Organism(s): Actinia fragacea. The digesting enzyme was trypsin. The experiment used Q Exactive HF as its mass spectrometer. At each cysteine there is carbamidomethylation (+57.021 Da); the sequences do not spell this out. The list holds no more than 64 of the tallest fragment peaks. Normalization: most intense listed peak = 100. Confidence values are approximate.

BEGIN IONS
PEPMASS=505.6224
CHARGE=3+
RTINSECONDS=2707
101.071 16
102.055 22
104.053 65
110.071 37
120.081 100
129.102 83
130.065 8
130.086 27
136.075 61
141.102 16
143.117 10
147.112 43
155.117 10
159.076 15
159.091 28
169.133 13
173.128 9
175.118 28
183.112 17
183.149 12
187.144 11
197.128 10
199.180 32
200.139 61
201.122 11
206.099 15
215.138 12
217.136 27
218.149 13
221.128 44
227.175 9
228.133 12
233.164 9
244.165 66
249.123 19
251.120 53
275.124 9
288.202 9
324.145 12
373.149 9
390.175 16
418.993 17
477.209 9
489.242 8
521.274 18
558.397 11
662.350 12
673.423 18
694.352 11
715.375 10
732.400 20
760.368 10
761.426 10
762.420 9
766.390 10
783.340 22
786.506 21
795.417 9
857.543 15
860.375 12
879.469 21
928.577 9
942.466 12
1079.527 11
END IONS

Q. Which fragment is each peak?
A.
y1	147.112
y5	558.397
y6	673.423
y7	786.506
y8	857.543
y9	928.577
b2	228.133
y1-H2O	129.102
y1-NH3	130.086
a2	200.139

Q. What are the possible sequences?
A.
* NLSASNAALDALKVK, 0.99

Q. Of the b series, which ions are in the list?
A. b2.

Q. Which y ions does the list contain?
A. y1, y5, y6, y7, y8 and y9.